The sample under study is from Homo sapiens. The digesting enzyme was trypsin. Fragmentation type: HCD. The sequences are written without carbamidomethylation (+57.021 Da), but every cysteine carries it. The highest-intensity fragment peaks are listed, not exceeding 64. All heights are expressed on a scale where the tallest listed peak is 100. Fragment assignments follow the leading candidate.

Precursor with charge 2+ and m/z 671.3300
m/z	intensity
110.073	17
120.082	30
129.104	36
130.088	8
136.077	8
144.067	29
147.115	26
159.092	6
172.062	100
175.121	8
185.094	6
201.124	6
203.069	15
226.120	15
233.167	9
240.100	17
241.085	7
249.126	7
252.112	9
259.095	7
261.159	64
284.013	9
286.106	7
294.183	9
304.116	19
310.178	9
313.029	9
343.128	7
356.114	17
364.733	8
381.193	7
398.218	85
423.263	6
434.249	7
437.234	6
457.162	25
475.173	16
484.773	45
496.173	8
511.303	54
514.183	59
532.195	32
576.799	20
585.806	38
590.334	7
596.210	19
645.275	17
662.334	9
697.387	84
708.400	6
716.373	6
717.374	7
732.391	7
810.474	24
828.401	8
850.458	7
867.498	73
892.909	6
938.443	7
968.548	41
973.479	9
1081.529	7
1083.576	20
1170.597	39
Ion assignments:
| m/z | ion |
|---|---|
| 110.073 | immonium H |
| 129.104 | y1-H2O |
| 130.088 | y1-NH3 |
| 144.067 | a1 |
| 147.115 | y1 |
| 159.092 | immonium W |
| 172.062 | b1 |
| 203.069 | int SD |
| 241.085 | b2-H2O |
| 252.112 | int HN |
| 259.095 | b2 |
| 261.159 | y2 |
| 286.106 | int SDT-H2O |
| 304.116 | int SDT |
| 356.114 | b3-H2O |
| 381.193 | y3-NH3 |
| 398.218 | y3 |
| 434.249 | y7^2+ |
| 437.234 | int WLH |
| 457.162 | b4-H2O |
| 475.173 | b4 |
| 484.773 | y8^2+ |
| 511.303 | y4 |
| 514.183 | b5-H2O |
| 532.195 | b5 |
| 576.799 | y10-H2O^2+ |
| 585.806 | y10^2+ |
| 645.275 | b6 |
| 662.334 | precursor-H2O^2+ |
| 697.387 | y5 |
| 810.474 | y6 |
| 850.458 | y7-NH3 |
| 867.498 | y7 |
| 968.548 | y8 |
| 1083.576 | y9 |
| 1170.597 | y10 |
Sequence: [Acetyl]-ESDTGLWLHNK (0.99)
Mods: acetylation on the N-terminus | Monoisotopic mass: 1340.6361 Da | Error: +7.0 ppm | Explained intensity: 80% | Cleavages seen: 10 of 10 | From protein: Negative elongation factor A (NELFA, Q9H3P2) | Position in protein: 6-16 | Protein's organism: Homo sapiens